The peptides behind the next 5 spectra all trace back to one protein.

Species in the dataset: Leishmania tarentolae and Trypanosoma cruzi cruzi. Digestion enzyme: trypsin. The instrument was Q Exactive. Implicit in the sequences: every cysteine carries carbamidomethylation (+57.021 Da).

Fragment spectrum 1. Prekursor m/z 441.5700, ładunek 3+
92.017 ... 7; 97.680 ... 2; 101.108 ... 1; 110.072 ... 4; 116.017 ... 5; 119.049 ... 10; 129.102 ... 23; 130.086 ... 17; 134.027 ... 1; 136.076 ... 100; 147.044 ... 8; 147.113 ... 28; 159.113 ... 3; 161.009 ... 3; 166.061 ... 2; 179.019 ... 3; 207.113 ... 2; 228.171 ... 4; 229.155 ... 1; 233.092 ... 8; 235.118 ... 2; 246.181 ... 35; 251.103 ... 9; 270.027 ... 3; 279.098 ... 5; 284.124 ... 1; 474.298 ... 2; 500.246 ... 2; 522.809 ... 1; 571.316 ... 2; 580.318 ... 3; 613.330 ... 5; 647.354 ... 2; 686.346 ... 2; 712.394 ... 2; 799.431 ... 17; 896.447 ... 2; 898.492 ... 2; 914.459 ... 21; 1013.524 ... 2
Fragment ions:
y1	147.113
y2	246.181
y4	474.298
y9²⁺	522.809
y10²⁺	580.318
b2	279.098
y1-H2O	129.102
y1-NH3	130.086
y2-H2O	228.171
y2-NH3	229.155
y5-H2O	571.316
a2	251.103
int(RDID)	500.246
imm K	101.108
imm Y	136.076
Best hit: YDSVIRDIDVK
Assignment confidence: 99%

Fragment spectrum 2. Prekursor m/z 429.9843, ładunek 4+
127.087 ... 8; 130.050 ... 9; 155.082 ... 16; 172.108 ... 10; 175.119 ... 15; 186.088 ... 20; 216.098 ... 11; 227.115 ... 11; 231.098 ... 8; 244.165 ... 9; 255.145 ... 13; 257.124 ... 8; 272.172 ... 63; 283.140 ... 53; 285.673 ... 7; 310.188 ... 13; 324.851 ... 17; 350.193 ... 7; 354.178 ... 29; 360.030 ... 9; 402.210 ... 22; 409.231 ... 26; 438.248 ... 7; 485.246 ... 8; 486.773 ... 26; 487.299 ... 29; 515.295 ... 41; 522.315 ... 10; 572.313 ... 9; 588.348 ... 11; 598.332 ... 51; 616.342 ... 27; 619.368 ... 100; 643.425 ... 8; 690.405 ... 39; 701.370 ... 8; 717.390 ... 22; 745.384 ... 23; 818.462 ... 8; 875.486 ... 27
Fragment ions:
y1	175.119
y2	272.172
y3	409.231
y4	522.315
y5	619.368
y5²⁺	310.188
y6	690.405
y7	818.462
y8	875.486
y8²⁺	438.248
y9²⁺	486.773
y9³⁺	324.851
b4	402.210
b5	515.295
b6	616.342
b7	745.384
y2-NH3	255.145
b2-NH3	227.115
b6-H2O	598.332
a5	487.299
a6	588.348
a7	717.390
int(PG-CO)	127.087
int(PG)	155.082
int(GQ)	186.088
int(TE)	231.098
int(GQA)	257.124
int(PGQ)	283.140
int(PGQA)	354.178
Best hit: SRTGLTEPGQAPLHPR
Assignment confidence: 99%

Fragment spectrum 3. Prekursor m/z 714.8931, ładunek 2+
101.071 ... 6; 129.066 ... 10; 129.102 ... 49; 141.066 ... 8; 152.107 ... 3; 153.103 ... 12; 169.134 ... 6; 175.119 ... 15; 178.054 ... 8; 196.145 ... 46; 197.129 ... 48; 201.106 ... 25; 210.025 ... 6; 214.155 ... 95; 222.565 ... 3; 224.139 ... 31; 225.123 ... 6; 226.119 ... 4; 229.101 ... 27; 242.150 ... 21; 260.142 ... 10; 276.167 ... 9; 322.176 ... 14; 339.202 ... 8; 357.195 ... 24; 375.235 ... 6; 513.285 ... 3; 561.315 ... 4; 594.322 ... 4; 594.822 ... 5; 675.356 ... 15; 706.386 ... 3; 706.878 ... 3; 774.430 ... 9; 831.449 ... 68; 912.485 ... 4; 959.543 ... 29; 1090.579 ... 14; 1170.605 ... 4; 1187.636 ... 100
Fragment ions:
y1	175.119
y2	276.167
y3	375.235
y4	561.315
y5	675.356
y6	774.430
y7	831.449
y8	959.543
y9	1090.579
y10	1187.636
y10²⁺	594.322
b2	242.150
b3	339.202
y10-NH3	1170.605
b2-H2O	224.139
b2-NH3	225.123
b3-NH3	322.176
a1	101.071
a2	214.155
parent-NH3²⁺	706.386
int(PM-CO)	201.106
int(PM)	229.101
int(MK)	260.142
int(PMK)	357.195
int(PMKGV)	513.285
y10²⁺ 13C	594.822
Best hit: QLPMKGVNWVTR
Assignment confidence: 99%

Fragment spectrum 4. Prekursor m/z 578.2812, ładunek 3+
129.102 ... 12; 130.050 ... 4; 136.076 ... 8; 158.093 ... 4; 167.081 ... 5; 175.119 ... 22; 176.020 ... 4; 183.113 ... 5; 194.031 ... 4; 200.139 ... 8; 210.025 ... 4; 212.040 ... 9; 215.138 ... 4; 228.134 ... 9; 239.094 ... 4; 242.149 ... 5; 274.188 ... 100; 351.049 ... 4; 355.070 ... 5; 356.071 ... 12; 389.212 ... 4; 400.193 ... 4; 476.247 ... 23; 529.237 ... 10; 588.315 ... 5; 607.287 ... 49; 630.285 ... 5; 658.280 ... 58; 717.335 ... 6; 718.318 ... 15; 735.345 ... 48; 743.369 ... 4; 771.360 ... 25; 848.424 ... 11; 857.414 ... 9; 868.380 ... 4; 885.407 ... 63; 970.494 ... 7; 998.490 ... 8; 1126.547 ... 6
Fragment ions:
y1	175.119
y2	274.188
y3	389.212
y4	476.247
y5	607.287
y6	735.345
y7	848.424
b3	400.193
b4	529.237
b5	658.280
b6	771.360
b7	885.407
b8	998.490
b9	1126.547
y1-NH3	158.093
y6-H2O	717.335
y6-NH3	718.318
b7-NH3	868.380
a5	630.285
a6	743.369
a7	857.414
a8	970.494
int(LN-CO)	200.139
int(LN)	228.134
int(IQ)	242.149
Best hit: RNEEELNIQMSDVR
Assignment confidence: 99%

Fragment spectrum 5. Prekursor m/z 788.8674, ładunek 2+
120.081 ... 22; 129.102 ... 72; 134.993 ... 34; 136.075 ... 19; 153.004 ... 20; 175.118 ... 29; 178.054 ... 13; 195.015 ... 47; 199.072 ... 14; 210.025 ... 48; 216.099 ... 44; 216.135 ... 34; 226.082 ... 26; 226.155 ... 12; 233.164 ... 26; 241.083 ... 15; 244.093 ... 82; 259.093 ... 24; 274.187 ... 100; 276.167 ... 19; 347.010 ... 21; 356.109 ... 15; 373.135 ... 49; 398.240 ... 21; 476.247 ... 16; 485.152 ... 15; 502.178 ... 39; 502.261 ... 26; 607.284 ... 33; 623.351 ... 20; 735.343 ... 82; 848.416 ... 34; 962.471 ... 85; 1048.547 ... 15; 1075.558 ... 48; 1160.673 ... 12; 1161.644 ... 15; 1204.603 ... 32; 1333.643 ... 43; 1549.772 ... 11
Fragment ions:
y1	175.118
y2	274.187
y4	476.247
y5	607.284
y6	735.343
y8	962.471
y9	1075.558
y10	1204.603
y11	1333.643
b2	244.093
b3	373.135
b4	502.178
b2-H2O	226.082
b3-NH3	356.109
b4-NH3	485.152
a2	216.099
int(EE-H2O)	241.083
int(EE)	259.093
Best hit: NEEELNIQMSDVR
Assignment confidence: 99%

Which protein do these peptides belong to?
Treble clef zinc finger domain-containing protein (LtaPh_1803400, A0A640KEX0, Leishmania tarentolae).

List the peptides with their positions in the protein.
QLPMKGVNWVTR (40-51), YDSVIRDIDVK (63-73), RNEEELNIQMSDVR (74-87), NEEELNIQMSDVR (75-87), SRTGLTEPGQAPLHPR (188-203).

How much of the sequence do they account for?
Sequence coverage: 53/259 residues, 20%.